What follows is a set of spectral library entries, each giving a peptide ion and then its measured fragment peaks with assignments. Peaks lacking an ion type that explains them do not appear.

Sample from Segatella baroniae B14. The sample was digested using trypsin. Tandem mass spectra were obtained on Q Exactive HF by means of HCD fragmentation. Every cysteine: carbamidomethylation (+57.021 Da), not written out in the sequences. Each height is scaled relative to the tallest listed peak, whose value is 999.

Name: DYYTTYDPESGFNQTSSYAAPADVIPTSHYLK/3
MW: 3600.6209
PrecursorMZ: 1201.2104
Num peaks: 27
251.102 260 a2+
279.097 189 b2+
284.124 62 int(PAD)
383.192 90 int(PADV)
442.160 144 b3+
481.193 75 int(TTYD)
525.196 113 b4-H2O+
543.209 95 b4+
626.243 179 b5-H2O+
644.246 59 b5+
670.864 129 y12++
699.348 69 int(PTSHYL)
789.303 64 b6-H2O+
845.450 999 y7+
958.536 191 y8+
1057.611 132 y9+
1172.630 104 y10+
1332.141 79 y25-NH3++
1411.752 260 y13+
1479.685 67 y27++
1482.796 192 y14+
1530.199 56 y28++
1580.724 52 y29++
1645.858 71 y15+
1732.885 72 y16+
1819.928 105 y17+
1920.979 79 y18+
Reliability: 99%